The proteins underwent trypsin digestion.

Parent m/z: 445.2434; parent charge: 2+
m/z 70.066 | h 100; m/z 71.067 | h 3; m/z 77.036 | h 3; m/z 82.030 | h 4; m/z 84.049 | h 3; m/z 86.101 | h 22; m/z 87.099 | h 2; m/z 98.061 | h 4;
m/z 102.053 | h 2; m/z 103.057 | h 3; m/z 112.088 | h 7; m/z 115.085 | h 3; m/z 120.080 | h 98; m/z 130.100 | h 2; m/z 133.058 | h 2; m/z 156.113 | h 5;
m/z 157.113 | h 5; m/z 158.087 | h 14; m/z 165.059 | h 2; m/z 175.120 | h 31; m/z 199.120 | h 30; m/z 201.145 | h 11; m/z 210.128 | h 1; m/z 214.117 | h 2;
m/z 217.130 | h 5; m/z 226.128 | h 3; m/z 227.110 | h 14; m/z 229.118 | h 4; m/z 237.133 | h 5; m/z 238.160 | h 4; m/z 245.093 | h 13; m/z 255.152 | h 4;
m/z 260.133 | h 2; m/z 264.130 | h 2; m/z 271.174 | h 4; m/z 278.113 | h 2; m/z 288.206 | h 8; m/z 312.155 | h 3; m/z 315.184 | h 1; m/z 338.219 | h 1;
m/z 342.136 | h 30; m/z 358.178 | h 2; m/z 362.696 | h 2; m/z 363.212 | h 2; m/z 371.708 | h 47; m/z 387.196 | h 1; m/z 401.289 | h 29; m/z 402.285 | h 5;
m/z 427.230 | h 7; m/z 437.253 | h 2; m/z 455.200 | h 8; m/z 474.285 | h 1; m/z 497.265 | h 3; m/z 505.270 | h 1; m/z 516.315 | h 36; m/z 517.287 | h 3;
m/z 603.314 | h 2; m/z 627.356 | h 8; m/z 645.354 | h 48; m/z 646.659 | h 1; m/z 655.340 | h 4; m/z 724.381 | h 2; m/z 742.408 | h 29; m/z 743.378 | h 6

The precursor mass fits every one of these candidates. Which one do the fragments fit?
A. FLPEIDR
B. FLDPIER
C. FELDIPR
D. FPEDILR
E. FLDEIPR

D - FPEDILR. The number of matched b and y ions is 3 for A, 3 for B, 3 for C, 7 for D and 3 for E.

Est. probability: 0.99
Interpreted peaks: Imm-P at 70.066, Imm-F at 120.080, y5 at 645.354, y6^2 at 371.708, y4 at 516.315, y1 at 175.120, int. PED at 342.136, y3 at 401.289, y6 at 742.408, y2 at 288.206, y5-18 at 627.356, Imm-R-17 at 112.088, y3 isotope at 402.285, a2 at 217.130, int. DI at 229.118, y2-17 at 271.174, y6-18^2 at 362.696, Imm-E at 102.053, y6-18 at 724.381